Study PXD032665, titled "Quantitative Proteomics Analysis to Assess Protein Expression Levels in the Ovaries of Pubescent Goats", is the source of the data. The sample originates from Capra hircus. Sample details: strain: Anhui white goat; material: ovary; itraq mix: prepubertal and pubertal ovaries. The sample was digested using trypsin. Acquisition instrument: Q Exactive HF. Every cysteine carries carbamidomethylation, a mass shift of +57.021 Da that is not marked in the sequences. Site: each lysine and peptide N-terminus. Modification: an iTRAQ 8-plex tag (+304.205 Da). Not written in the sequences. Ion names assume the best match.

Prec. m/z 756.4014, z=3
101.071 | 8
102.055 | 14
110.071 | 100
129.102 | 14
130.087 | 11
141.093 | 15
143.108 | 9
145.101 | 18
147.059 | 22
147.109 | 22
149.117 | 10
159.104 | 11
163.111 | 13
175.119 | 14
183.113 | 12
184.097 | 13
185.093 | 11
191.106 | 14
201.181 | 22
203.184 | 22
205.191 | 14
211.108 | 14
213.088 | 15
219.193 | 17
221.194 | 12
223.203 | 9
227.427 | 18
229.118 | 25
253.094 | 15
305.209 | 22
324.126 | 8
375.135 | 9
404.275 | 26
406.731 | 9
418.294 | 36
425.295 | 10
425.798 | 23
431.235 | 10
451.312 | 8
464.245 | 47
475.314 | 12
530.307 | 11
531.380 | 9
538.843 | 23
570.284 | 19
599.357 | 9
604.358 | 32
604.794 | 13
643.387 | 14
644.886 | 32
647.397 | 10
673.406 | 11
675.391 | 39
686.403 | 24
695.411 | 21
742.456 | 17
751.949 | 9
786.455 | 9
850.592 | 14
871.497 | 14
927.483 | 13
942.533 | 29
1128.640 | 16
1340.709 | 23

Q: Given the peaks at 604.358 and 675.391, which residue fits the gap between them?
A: Subtraction gives 71.033, which matches the residue mass of alanine (A) (71.037).

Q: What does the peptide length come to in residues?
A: Its length is 19 residues.

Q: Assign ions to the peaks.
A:
- imm(Q), 101.071
- imm(E), 102.055
- imm(H), 110.071
- y1, 175.119
- b1, 404.275
- b5(2+), 406.731
- y4, 431.235
- b6(2+), 464.245
- b2, 475.314
- y5, 530.307
- b8(2+), 570.284
- b3, 604.358
- b9-H2O(2+), 604.794
- y6, 643.387
- a4, 647.397
- b4, 675.391
- y7, 742.456
- y8, 871.497
- b6, 927.483
- y9, 942.533
- y11, 1128.640
- y13, 1340.709

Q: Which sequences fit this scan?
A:
* VAEAHDPDSVAEVLVGQAR | secure

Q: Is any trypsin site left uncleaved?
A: None.

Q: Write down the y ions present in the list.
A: y1, y4, y5, y6, y7, y8, y9, y11 and y13.

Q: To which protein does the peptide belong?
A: Intraflagellar transport protein 172 homolog (IFT172, A0A452EGQ1), residues 1190 to 1208 (shared; other genes: 1).